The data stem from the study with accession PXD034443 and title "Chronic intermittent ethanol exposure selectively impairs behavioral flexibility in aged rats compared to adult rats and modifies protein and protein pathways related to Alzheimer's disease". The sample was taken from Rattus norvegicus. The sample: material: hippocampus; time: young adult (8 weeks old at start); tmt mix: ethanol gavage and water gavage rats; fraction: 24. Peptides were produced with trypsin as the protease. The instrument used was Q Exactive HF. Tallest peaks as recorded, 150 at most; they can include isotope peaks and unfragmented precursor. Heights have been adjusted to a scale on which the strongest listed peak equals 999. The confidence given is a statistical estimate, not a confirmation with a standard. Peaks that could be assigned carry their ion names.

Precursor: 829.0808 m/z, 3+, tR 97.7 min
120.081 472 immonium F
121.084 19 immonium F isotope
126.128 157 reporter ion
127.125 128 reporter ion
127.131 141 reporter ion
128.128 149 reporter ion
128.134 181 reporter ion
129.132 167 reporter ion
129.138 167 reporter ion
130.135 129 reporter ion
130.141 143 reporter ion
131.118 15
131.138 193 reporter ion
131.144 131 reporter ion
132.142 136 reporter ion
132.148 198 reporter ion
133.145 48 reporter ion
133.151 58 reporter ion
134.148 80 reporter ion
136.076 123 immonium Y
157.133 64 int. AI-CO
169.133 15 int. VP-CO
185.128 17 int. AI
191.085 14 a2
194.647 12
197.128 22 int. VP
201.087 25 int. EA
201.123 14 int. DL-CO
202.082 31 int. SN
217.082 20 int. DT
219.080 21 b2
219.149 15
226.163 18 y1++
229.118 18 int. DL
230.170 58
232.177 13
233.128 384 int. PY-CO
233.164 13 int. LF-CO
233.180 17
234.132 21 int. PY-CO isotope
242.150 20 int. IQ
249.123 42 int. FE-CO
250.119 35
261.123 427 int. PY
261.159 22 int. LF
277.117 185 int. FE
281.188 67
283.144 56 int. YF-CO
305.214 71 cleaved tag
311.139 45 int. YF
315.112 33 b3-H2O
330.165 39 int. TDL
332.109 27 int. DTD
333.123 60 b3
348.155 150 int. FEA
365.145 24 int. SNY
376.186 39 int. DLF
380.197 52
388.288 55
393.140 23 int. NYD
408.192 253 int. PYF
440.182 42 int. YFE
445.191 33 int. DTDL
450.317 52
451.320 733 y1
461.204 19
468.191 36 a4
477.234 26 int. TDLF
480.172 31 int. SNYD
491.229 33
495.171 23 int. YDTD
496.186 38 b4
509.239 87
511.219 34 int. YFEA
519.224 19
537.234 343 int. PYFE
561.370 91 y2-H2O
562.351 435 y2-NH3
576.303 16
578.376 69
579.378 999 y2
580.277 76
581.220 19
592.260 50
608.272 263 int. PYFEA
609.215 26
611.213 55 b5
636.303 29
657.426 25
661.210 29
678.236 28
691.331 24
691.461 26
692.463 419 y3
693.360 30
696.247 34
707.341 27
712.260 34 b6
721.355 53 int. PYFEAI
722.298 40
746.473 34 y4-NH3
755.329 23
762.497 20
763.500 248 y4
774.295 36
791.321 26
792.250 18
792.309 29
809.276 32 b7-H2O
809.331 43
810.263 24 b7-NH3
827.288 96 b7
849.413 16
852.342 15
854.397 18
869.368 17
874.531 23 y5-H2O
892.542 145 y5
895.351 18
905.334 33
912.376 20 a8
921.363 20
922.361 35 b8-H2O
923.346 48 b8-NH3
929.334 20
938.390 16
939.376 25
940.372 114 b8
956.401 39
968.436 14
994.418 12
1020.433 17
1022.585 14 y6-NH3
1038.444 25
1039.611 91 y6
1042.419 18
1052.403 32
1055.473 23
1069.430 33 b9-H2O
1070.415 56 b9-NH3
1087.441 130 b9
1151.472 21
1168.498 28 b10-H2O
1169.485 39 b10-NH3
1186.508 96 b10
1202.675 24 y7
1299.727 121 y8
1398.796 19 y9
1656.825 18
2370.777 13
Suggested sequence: MSNYDTDLFVPYFEAIQK(+304.21)
Est. probability: 99%
Theoretical neutral mass: 2484.2208 Da
Precursor error: -0.1 ppm
Explained intensity: 86%
Protein's organism: Rattus norvegicus
Neutral mass: 2484.221 Da
Order not shown by the fragments: M1-S2